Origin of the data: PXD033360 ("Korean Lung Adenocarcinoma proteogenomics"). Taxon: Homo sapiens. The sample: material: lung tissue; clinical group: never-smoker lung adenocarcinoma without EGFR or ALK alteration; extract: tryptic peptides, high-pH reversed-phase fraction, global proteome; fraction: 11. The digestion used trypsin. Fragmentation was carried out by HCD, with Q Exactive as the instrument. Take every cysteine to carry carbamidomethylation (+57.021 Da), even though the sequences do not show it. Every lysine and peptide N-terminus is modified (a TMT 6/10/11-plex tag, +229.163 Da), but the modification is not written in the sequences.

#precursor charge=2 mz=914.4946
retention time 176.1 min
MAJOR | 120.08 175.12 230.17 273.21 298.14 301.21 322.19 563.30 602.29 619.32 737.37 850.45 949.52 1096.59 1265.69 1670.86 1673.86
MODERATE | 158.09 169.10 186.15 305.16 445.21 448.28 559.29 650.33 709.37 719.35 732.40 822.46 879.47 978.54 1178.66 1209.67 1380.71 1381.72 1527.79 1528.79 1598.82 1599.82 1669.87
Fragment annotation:
- 230.17: tag ion
- 563.30: b3
- 322.19: y2
- 949.52: b7
- 850.45: b6
- 301.21: b1
- 619.32: y5
- 737.37: b5
- 1096.59: b8
- 1265.69: y11
- 175.12: y1
- 273.21: a1
- 120.08: F immonium
- 602.29: y5-NH3
- 298.14: int PAE
- 879.47: y7
- 1528.79: y13 M+1
- 1527.79: y13
- 448.28: b2
- 822.46: a6
- 169.10: int PA
- 158.09: y1-NH3
- 650.33: b4
- 978.54: y8
- 719.35: b5-H2O
- 305.16: y2-NH3
- 1381.72: y12 M+1
- 1178.66: y10
- 445.21: int PAEF
- 1209.67: b9
- 732.40: y6
- 1380.71: y12
- 709.37: a5
ID: AFDSSLVFIPAEFR
Confidence in the match: 0.99
Modifications: only the fixed ones
Elemental formula: C84[13C]4H131N18[15N]O23
Calculated mass: 1826.9770 Da
Mass error: -1.3 ppm
Bonds covered: 11 of 13
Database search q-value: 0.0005
From protein: Collagen alpha-3(VI) chain (COL6A3, P12111)
Precursor neutral mass: 1826.975 Da
Order not fixed by the main ion series: P10-E12